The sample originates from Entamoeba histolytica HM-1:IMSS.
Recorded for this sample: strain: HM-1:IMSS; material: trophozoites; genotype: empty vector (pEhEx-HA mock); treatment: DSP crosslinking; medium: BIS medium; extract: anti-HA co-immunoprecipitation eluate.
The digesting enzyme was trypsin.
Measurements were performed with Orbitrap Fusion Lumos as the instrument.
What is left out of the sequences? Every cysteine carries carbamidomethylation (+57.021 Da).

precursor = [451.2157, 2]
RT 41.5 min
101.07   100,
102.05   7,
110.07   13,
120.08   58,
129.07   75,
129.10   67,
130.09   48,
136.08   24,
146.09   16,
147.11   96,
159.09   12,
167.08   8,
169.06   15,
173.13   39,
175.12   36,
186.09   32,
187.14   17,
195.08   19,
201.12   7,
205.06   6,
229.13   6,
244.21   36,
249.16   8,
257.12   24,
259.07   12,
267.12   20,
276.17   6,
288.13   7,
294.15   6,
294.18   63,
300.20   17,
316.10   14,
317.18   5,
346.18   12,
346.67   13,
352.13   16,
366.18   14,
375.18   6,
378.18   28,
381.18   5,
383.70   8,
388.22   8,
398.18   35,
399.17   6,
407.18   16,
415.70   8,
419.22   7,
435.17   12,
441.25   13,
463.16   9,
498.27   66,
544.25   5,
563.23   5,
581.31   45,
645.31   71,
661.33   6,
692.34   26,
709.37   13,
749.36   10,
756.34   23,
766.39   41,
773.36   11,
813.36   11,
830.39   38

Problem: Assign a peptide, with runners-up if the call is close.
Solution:
1) AGQM(+15.99)GFFK, very high, 99%

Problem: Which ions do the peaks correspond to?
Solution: 101.07 [a2], 120.08 [immonium F], 129.07 [b2], 129.10 [y1-H2O], 130.09 [y1-NH3], 147.11 [y1], 186.09 [int GQ], 205.06 [int M(+15.99)G], 229.13 [a3], 257.12 [b3], 276.17 [y2-H2O], 294.18 [y2], 352.13 [int M(+15.99)GF], 383.70 [y7-CH4SO²⁺], 407.18 [y7-NH3²⁺], 415.70 [y7²⁺], 419.22 [precursor-CH4SO²⁺], 441.25 [y3], 498.27 [y4], 544.25 [b6-CH4SO], 581.31 [y5-CH4SO], 645.31 [y5], 709.37 [y6-CH4SO], 756.34 [y6-NH3], 766.39 [y7-CH4SO], 773.36 [y6], 813.36 [y7-NH3], 830.39 [y7]

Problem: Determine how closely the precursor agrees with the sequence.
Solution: Referenced to the computed m/z of 451.2155, the error is +0.5 ppm.

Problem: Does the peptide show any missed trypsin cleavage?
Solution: Count: 0.